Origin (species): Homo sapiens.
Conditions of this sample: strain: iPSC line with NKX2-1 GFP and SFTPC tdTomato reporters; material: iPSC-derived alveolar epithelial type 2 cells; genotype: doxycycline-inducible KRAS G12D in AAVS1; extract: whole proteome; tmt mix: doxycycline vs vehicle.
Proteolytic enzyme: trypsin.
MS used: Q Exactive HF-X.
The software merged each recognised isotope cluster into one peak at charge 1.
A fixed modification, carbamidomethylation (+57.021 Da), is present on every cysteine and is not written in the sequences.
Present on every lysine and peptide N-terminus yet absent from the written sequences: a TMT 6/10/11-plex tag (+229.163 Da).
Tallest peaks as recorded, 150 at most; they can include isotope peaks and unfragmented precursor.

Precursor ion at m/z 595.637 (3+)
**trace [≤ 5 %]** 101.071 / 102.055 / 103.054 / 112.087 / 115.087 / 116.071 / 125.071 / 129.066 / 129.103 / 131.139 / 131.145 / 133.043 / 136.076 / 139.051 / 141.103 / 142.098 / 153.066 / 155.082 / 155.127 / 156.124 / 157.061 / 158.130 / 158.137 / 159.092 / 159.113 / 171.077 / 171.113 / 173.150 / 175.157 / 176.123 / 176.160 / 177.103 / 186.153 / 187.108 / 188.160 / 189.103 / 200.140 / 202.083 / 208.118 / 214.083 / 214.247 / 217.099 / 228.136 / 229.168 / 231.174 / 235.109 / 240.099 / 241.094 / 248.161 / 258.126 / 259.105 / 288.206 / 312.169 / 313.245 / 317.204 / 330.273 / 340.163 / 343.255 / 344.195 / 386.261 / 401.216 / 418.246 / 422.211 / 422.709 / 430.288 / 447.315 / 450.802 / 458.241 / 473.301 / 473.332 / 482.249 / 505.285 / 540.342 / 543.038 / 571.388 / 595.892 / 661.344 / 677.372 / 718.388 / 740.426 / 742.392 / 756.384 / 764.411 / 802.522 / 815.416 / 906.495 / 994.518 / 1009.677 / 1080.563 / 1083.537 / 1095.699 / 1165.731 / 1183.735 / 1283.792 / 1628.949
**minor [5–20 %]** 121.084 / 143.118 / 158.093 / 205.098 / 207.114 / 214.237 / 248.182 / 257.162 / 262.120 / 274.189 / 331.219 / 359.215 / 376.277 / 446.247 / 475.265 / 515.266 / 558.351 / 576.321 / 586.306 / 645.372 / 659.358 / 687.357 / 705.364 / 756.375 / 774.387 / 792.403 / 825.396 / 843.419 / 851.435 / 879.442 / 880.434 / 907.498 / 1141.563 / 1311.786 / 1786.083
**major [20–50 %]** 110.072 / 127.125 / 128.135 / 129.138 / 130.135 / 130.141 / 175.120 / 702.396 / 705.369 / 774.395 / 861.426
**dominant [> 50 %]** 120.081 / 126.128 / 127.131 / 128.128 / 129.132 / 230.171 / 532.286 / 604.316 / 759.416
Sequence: Q[+0.9840]SSATSSFGGLGGGSVR - firm, 99%
Chemical formula: C71[13C]4H122N21[15N]O28; Matched intensity: 76%; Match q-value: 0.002; Protein's organism: Homo sapiens; Observed mass: 1783.889 Da; Residues the ladder does not order: S3-A4, G14-S15
Identified fragments:
m/z 175.12: y1
m/z 274.19: y2
m/z 418.25: y4
m/z 475.27: y5
m/z 532.29: y6
m/z 645.37: y7
m/z 702.40: y8
m/z 759.42: y9
m/z 906.50: y10
m/z 1080.56: y12
m/z 359.22: b1
m/z 446.25: b2
m/z 604.32: b4
m/z 705.36: b5
m/z 792.40: b6
m/z 879.44: b7
m/z 1083.54: b9
m/z 158.09: y1-NH3
m/z 257.16: y2-NH3
m/z 344.20: y3-NH3
m/z 401.22: y4-NH3
m/z 458.24: y5-NH3
m/z 742.39: y9-NH3
m/z 515.27: b3-H2O
m/z 586.31: b4-H2O
m/z 687.36: b5-H2O
m/z 774.39: b6-H2O
m/z 861.43: b7-H2O
m/z 331.22: a1
m/z 505.29: a3
m/z 576.32: a4
m/z 677.37: a5
m/z 851.44: a7
m/z 143.12: internal GL-CO
m/z 159.11: internal SV-CO
m/z 171.11: internal GL
m/z 177.10: internal FG-CO
m/z 187.11: internal SV
m/z 202.08: internal GGS
m/z 205.10: internal FG
m/z 207.11: internal SF-CO
m/z 217.10: internal SF-H2O
m/z 228.14: internal GGL
m/z 235.11: internal SF
m/z 259.11: internal GGGS
m/z 262.12: internal FGG
m/z 112.09: R-NH3 immonium
m/z 120.08: F immonium
m/z 230.17: tag ion
m/z 126.13: reporter
m/z 127.13: reporter
m/z 127.13: reporter
m/z 128.13: reporter
m/z 128.14: reporter
m/z 129.13: reporter
m/z 129.14: reporter
m/z 130.14: reporter
m/z 130.14: reporter
m/z 131.14: reporter
m/z 131.15: reporter
m/z 121.08: F immonium isotope
m/z 176.12: y1 isotope
m/z 208.12: internal SF-CO isotope
m/z 231.17: tag ion isotope